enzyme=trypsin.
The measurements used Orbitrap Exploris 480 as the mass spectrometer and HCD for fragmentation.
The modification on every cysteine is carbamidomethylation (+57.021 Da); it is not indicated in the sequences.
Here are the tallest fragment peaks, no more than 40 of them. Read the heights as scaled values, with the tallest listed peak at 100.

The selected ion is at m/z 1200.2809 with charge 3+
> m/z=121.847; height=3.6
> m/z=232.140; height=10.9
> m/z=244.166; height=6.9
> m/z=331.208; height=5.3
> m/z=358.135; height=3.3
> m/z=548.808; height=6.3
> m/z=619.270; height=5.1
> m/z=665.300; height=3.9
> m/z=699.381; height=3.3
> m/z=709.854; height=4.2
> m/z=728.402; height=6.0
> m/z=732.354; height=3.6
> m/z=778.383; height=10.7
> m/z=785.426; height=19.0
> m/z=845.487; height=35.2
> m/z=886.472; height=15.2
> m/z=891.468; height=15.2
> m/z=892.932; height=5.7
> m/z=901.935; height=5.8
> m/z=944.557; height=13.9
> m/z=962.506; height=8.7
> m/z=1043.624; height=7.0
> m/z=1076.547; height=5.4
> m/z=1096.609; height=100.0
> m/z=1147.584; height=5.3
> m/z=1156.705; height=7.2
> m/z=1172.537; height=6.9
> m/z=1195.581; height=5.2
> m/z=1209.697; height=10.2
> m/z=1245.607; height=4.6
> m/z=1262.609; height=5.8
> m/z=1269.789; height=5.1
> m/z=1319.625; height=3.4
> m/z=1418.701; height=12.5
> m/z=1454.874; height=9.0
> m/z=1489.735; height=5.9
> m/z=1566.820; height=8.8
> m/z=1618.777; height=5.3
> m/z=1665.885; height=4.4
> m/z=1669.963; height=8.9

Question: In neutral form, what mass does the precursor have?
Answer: Result 3597.821 Da; calc: (m/z − 1.00728) × 3.

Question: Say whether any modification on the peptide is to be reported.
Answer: Nope.

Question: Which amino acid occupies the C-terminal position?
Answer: Residue: arginine (R).

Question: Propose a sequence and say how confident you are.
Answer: {"HAGDLGNIIANADGVAETTLVDNQIPLTGPNSVVGR": 0.99}

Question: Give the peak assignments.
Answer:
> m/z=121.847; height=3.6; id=?
> m/z=232.140; height=10.9; id=y2
> m/z=244.166; height=6.9; id=?
> m/z=331.208; height=5.3; id=y3
> m/z=358.135; height=3.3; id=int DNQ
> m/z=548.808; height=6.3; id=y11(2+)
> m/z=619.270; height=5.1; id=?
> m/z=665.300; height=3.9; id=b7
> m/z=699.381; height=3.3; id=?
> m/z=709.854; height=4.2; id=b15(2+)
> m/z=728.402; height=6.0; id=y7
> m/z=732.354; height=3.6; id=?
> m/z=778.383; height=10.7; id=b8
> m/z=785.426; height=19.0; id=y8
> m/z=845.487; height=35.2; id=?
> m/z=886.472; height=15.2; id=y9
> m/z=891.468; height=15.2; id=b9
> m/z=892.932; height=5.7; id=?
> m/z=901.935; height=5.8; id=b19-H2O(2+)
> m/z=944.557; height=13.9; id=?
> m/z=962.506; height=8.7; id=b10
> m/z=1043.624; height=7.0; id=?
> m/z=1076.547; height=5.4; id=b11
> m/z=1096.609; height=100.0; id=y11
> m/z=1147.584; height=5.3; id=b12
> m/z=1156.705; height=7.2; id=?
> m/z=1172.537; height=6.9; id=?
> m/z=1195.581; height=5.2; id=b24(2+)
> m/z=1209.697; height=10.2; id=y12
> m/z=1245.607; height=4.6; id=?
> m/z=1262.609; height=5.8; id=b13
> m/z=1269.789; height=5.1; id=?
> m/z=1319.625; height=3.4; id=b14
> m/z=1418.701; height=12.5; id=b15
> m/z=1454.874; height=9.0; id=?
> m/z=1489.735; height=5.9; id=b16
> m/z=1566.820; height=8.8; id=y15
> m/z=1618.777; height=5.3; id=b17
> m/z=1665.885; height=4.4; id=y16
> m/z=1669.963; height=8.9; id=?